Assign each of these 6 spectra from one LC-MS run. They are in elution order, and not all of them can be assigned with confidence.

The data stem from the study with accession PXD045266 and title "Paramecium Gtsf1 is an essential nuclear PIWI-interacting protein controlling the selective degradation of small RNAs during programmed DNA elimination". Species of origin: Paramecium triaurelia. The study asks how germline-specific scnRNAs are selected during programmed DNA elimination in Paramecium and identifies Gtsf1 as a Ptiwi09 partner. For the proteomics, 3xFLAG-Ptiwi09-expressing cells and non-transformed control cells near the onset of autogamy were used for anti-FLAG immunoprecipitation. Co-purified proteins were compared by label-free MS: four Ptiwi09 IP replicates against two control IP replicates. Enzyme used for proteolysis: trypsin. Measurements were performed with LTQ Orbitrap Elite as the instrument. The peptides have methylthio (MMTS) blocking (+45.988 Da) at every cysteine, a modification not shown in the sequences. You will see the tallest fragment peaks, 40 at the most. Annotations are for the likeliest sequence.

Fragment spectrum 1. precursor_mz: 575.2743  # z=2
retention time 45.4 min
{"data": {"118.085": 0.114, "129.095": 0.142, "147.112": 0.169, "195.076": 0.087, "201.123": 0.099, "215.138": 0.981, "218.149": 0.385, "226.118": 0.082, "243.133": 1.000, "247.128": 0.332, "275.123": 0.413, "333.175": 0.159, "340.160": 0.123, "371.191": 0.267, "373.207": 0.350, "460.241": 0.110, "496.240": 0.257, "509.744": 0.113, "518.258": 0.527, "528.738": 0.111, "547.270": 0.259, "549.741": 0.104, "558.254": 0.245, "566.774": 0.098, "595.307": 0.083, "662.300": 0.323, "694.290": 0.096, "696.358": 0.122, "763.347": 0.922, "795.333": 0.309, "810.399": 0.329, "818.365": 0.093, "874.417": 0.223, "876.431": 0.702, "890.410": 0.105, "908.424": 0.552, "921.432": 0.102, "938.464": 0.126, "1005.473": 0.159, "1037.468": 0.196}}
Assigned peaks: none made
Likeliest peptide: no confident match

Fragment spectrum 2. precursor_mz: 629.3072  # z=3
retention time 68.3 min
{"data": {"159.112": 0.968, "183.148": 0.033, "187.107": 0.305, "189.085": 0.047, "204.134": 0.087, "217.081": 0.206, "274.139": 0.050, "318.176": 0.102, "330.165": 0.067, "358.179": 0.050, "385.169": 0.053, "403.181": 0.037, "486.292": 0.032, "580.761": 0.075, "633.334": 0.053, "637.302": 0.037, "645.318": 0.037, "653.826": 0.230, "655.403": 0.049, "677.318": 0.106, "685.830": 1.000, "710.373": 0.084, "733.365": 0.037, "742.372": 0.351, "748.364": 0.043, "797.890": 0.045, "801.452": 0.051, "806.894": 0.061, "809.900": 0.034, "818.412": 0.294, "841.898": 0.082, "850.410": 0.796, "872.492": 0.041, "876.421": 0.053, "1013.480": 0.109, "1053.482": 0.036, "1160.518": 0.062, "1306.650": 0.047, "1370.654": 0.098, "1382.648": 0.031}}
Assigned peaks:
187.107 → a2
274.139 → a3
385.169 → b4-H2O
403.181 → b4
637.302 → y10²⁺
677.318 → y11-NH3²⁺
685.830 → y11²⁺
733.365 → y12-H2O²⁺
742.372 → y12²⁺
850.410 → y7
1370.654 → y11
Likeliest peptide: VDSTIPFEFMMLVNDK (confidence 50%)

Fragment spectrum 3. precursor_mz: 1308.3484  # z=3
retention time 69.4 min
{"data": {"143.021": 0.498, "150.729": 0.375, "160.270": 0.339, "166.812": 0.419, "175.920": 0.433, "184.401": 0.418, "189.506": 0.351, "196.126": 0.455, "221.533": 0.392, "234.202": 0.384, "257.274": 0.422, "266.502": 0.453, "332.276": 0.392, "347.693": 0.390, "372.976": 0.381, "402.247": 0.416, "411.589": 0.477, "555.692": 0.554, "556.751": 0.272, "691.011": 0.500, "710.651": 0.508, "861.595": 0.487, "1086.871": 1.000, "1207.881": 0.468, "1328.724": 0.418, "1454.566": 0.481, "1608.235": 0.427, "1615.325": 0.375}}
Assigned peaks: none made
Likeliest peptide: no reliable match

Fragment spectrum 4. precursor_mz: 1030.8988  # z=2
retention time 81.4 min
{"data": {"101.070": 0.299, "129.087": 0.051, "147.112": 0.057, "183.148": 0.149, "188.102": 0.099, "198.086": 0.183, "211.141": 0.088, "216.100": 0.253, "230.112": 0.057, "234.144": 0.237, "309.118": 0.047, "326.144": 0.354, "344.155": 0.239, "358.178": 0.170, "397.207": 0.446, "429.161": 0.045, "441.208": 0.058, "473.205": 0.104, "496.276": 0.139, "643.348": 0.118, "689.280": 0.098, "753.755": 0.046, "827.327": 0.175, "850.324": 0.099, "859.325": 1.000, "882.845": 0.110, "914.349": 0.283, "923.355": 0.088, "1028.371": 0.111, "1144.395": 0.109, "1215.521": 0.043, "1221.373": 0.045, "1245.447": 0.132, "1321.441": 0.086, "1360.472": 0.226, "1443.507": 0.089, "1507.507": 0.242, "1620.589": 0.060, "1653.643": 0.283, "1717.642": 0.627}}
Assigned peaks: none made
Likeliest peptide: no confident match

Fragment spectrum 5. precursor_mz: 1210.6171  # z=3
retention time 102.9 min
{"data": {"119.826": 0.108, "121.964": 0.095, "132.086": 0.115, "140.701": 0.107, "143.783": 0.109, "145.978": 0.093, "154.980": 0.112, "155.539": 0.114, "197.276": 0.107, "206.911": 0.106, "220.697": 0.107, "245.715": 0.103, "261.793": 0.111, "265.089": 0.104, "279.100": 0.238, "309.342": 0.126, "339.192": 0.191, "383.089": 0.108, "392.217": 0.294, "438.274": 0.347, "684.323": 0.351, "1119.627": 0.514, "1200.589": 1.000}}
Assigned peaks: none made
Likeliest peptide: unidentified

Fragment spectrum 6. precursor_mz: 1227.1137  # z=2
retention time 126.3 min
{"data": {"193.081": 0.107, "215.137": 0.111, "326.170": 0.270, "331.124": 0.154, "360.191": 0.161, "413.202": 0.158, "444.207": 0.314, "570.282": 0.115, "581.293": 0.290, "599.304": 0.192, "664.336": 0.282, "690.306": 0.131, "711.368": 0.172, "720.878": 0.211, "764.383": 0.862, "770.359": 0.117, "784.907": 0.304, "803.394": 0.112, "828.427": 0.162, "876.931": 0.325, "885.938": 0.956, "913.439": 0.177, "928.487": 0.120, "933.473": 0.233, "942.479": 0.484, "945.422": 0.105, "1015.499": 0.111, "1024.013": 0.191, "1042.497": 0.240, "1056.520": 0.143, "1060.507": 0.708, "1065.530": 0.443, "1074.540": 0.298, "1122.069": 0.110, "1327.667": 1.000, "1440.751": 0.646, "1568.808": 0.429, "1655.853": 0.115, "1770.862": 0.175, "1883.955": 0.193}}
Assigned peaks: none made
Likeliest peptide: not identified